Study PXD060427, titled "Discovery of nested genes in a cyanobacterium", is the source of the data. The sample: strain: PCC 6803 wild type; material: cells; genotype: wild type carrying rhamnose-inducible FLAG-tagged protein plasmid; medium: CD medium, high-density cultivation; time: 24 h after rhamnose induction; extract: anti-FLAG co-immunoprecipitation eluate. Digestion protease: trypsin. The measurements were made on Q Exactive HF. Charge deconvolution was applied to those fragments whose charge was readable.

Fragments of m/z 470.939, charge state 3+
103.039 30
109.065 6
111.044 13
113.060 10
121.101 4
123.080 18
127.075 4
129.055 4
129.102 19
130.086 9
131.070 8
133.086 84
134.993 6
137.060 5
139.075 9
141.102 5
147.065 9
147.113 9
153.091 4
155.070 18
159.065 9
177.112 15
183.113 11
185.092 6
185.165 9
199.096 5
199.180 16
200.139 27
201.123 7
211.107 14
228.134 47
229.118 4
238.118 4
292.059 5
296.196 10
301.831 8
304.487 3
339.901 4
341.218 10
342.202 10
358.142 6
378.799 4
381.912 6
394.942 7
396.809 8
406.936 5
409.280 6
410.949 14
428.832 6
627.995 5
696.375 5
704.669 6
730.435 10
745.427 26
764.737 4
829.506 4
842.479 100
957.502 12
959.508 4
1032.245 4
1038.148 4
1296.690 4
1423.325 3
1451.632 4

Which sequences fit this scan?
1. INLLDPPEMIKK - 99%

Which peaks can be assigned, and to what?
129.102  y(1)-H2O+
130.086  y(1)-NH3+
147.113  y(1)+
200.139  a(2)+
211.107  b(2)-NH3+
228.134  b(2)+
341.218  b(3)+
342.202  internal-LLD
358.142  internal-PEM
696.375  internal-PPEMIK
745.427  y(6)+
842.479  y(7)+
957.502  y(8)+

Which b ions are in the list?
b2 and b3.